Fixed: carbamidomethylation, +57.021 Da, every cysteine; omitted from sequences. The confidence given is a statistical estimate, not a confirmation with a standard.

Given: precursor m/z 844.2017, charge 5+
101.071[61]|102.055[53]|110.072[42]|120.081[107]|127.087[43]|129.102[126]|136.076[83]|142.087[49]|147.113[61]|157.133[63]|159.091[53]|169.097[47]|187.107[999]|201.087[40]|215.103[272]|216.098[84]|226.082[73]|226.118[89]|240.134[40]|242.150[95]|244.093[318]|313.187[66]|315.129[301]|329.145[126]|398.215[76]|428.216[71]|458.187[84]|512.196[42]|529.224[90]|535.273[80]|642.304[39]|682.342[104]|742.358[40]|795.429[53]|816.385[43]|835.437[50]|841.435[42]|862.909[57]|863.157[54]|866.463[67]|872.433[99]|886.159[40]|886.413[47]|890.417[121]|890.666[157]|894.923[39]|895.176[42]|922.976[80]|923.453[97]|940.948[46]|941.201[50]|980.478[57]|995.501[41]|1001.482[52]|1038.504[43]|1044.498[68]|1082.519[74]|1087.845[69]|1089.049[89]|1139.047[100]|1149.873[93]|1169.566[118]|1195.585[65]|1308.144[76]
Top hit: DVNEAIQWMEEKEPQLTSEDYGKDLVSSEALFHNHK [99%]
PTMs: none | Error: +0.6 ppm | Intensity explained: 76% | From protein: Spectrin alpha chain, erythrocytic 1 (Spta1, P08032)
Marked peaks:
* 101.071 = imm Q
* 102.055 = imm E
* 110.072 = imm H
* 120.081 = imm F
* 129.102 = y1-18
* 136.076 = imm Y
* 147.113 = y1
* 159.091 = imm W
* 187.107 = a2
* 201.087 = internal-EA
* 215.103 = b2
* 216.098 = internal-NE-28
* 226.082 = internal-NE-18
* 226.118 = internal-PQ
* 242.150 = internal-IQ
* 244.093 = internal-NE
* 313.187 = internal-AIQ
* 315.129 = internal-NEA
* 329.145 = b3
* 398.215 = y3
* 428.216 = internal-NEAI
* 458.187 = b4
* 512.196 = b5-17
* 529.224 = b5
* 535.273 = y4
* 642.304 = b6
* 682.342 = y5
* 795.429 = y6
* 841.435 = y15^2+
* 866.463 = y7
* 872.433 = y23^3+
* 922.976 = y16^2+
* 980.478 = y17^2+
* 995.501 = y8
* 1087.845 = y28^3+
* 1139.047 = y20^2+
* 1149.873 = y29^3+
* 1169.566 = y10
* 1195.585 = y21^2+
* 1308.144 = y23^2+

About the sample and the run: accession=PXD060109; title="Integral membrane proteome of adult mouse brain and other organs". Sample origin: Mus musculus. The sample: genotype: wild type; material: lung; extract: integral membrane fraction (carbonate-extracted); time: adult. The digesting enzyme was trypsin.